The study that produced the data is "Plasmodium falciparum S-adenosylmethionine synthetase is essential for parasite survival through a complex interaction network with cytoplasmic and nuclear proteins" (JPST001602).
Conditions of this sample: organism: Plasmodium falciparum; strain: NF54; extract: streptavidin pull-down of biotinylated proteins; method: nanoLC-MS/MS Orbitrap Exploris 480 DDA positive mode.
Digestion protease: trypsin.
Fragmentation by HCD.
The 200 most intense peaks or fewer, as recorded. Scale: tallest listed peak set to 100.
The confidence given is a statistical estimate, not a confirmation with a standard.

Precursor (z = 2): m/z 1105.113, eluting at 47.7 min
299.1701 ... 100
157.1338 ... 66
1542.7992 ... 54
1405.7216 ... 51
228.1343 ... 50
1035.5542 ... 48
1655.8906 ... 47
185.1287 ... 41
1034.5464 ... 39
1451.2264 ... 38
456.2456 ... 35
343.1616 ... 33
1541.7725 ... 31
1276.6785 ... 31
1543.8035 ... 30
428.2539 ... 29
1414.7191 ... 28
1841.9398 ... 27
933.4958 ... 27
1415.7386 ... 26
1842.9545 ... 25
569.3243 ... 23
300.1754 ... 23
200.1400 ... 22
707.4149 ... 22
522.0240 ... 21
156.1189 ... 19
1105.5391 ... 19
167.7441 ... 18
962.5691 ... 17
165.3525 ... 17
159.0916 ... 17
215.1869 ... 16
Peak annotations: y6+ = 707.41 | y9+ = 962.57 | y13+ = 1414.72 | b3+ = 343.16 | b4+ = 456.25 | b5+ = 569.32 | b15-NH3+ = 1542.80 | b16-NH3+ = 1655.89 | a4+ = 428.25 | b15-NH3+ isotope = 1543.80
ID: LDNLILLSSYDGVVGLLNYK
Probability correct: 90%
Mods: none; Chemical formula: C102H165N23O31; Explained intensity: 29%; Backbone bonds with an ion: 6 of 19; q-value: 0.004; Residues the ladder does not order: L1-N3, S8-D11, G12-V14, G15-K20